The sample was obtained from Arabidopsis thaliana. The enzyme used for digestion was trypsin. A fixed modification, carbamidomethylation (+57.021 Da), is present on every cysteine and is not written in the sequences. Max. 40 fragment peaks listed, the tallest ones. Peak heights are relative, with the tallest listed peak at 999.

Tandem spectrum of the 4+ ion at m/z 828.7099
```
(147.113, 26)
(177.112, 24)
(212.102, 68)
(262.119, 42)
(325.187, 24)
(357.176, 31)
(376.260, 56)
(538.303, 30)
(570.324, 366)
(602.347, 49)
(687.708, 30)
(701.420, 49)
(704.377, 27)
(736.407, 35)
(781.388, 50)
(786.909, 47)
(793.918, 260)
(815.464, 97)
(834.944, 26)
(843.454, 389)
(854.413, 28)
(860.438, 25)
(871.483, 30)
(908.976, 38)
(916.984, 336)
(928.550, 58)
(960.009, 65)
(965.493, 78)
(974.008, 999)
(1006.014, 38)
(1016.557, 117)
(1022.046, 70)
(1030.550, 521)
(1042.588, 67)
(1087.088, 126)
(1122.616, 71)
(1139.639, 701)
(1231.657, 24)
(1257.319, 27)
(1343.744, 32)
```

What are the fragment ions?
147.113 -> y1 +K | 602.347 -> y5 | 701.420 -> y6 +V | 815.464 -> y7 +N | 928.550 -> y8 +L | 1042.588 -> y9 +N | 1139.639 -> y10 +P | 570.324 -> y10^2+ | 704.377 -> b6 | 1343.744 -> b11 | 736.407 -> b12^2+ +Q | 793.918 -> b13^2+ +D | 843.454 -> b14^2+ +V | 916.984 -> b15^2+ +F | 974.008 -> b16^2+ +N | 1030.550 -> b17^2+ +L | 1087.088 -> b18^2+ +L | 1122.616 -> y10-17 | 538.303 -> b9-18^2+ | 834.944 -> b14-17^2+ | 965.493 -> b16-17^2+ | 1022.046 -> b17-17^2+ | 212.102 -> internal PN | 262.119 -> internal FN | 325.187 -> internal PLN | 357.176 -> internal LQD

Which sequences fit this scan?
#1 LPLNHEILYHLQDVFNLLPNLNVNELVK - firm, 99%